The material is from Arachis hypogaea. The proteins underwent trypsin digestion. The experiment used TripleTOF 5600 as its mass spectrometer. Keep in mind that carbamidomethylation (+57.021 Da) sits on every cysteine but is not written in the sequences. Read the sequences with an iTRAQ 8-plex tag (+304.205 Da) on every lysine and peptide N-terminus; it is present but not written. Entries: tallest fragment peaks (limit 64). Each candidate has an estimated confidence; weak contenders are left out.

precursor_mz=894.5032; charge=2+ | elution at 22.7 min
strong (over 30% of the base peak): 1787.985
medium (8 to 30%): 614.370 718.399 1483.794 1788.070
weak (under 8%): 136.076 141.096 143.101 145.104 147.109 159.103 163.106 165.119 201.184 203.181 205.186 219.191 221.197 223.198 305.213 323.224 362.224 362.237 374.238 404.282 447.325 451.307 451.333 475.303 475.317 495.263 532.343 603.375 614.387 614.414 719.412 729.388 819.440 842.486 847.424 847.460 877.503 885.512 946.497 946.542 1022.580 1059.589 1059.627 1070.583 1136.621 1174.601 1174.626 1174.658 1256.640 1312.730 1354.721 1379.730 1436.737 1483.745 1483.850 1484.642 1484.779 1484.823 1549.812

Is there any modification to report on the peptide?
Nope.

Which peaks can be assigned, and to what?
614.387: y2; 842.486: y4; 1070.583: y6; 362.237: b1; 475.317: b2; 532.343: b3; 603.375: b4; 718.399: b5; 847.460: b6; 946.497: b7; 1059.589: b8; 1174.626: b9; 447.325: a2; 885.512: parent-H2O^2; 1787.985: parent; 136.076: imm Y; 305.213: whole tag

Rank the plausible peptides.
1. GLGADEVLDYK (prob. 99%)